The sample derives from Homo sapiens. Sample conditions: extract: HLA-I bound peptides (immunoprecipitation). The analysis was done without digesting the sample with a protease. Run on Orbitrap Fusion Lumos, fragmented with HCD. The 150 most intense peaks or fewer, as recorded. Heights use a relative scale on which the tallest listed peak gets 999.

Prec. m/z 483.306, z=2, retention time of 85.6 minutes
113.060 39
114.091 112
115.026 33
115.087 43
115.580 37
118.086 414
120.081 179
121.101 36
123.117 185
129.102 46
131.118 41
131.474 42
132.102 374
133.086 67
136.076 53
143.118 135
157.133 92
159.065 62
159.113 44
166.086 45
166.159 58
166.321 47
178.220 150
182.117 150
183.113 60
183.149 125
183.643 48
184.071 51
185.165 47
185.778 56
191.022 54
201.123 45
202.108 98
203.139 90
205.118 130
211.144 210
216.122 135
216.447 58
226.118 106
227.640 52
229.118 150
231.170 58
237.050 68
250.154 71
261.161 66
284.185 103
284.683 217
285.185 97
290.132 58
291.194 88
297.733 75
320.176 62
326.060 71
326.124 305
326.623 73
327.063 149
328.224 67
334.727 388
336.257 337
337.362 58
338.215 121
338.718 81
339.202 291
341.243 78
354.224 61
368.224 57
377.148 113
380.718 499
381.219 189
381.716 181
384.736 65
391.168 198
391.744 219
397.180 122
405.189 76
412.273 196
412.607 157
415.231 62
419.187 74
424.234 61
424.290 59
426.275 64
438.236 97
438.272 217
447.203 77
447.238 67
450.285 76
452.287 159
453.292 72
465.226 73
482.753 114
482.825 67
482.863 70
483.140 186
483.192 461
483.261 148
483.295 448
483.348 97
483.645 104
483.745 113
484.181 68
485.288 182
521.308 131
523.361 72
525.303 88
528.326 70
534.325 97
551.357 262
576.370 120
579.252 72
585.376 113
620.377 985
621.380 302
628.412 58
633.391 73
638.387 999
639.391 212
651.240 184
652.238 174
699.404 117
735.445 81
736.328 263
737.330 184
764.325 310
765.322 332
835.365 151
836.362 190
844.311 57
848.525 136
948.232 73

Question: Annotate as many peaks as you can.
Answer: 118.09 y(1); 231.17 y(2); 328.22 y(3); 211.14 b(2); 339.20 b(3); 452.29 b(4); 551.36 b(5); 638.39 b(6); 735.45 b(7); 848.53 b(8); 534.33 b(5)-NH3; 620.38 b(6)-H2O; 183.15 a(2); 424.29 a(4); 523.36 a(5); 438.27 int. PQLV; 525.30 int. PQLVS; 453.29 b(4) M+1; 621.38 b(6)-H2O M+1; 639.39 b(6) M+1

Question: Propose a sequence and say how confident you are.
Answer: LPQLVSPIV
Assignment confidence: 98%